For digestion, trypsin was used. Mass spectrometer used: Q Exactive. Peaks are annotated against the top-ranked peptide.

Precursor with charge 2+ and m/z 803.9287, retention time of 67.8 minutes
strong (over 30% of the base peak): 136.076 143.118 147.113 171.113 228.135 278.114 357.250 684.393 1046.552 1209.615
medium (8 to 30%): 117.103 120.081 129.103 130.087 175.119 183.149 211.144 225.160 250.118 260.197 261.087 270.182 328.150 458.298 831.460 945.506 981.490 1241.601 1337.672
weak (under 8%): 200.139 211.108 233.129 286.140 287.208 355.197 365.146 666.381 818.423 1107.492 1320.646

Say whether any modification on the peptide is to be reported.
No modification to report.

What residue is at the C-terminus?
Lysine [K].

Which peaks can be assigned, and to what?
immonium F at 120.081, y1-H2O at 129.103, y1-NH3 at 130.087, immonium Y at 136.076, a2 at 143.118, y1 at 147.113, b2 at 171.113, PI-CO internal at 183.149, VQ-CO internal at 200.139, PI internal at 211.144, VQ internal at 228.135, y2 at 260.197, b3 at 270.182, PET internal at 328.150, y3 at 357.250, y4 at 458.298, y6-H2O at 666.381, y6 at 684.393, y7 at 831.460, y8 at 945.506, y9 at 1046.552, y10 at 1209.615, y11-NH3 at 1320.646, y11 at 1337.672

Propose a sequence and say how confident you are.
AVVQYTNFPETPIK, high, 99%

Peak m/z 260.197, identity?
The signal at m/z 260.197 corresponds to y2, namely the last 2 residues (IK), charge 1+.

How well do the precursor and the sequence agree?
Computed m/z 803.9274, giving +1.6 ppm error.